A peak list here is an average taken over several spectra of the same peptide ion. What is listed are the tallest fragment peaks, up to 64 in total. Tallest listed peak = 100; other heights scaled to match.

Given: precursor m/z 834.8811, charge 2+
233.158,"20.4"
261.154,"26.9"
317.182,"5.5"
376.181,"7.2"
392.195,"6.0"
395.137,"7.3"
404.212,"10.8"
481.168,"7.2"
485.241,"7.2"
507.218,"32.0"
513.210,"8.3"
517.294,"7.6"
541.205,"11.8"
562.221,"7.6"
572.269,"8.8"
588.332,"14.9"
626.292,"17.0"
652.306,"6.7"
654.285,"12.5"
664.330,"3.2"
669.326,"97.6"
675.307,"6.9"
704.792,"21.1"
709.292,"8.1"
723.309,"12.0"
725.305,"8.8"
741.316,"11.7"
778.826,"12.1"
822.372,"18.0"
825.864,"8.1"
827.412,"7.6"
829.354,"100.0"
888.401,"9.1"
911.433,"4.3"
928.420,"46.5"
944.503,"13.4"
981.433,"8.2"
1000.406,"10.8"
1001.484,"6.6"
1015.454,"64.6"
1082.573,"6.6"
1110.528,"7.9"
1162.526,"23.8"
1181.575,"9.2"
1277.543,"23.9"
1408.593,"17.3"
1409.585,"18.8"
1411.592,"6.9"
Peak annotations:
mz,ion
829.354,y6
669.326,y5
1015.454,y8
928.420,y7
507.218,b4
261.154,b2
1277.543,y10
1162.526,y9
704.792,y11++
233.158,a2
1409.585,y11 isotope
822.372,b7-H2O
1408.593,y11
626.292,a5
654.285,b5
723.309,b6-H2O
541.205,int. FMDF
741.316,b6
1000.406,b8
572.269,y4
825.864,p-H2O++
485.241,y3
481.168,int. MDFS
652.306,y5-NH3
392.195,b3
Proposed peptides:
1. IFMDFSVC(+57.02)PSYFR [0.99]
Modifications: carbamidomethylation on C8 | Theoretical neutral mass: 1667.7476 Da | Order taken from the database: I1-F2, Y11-R13

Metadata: The material is from Zea mays. Fragmentation mode: CID.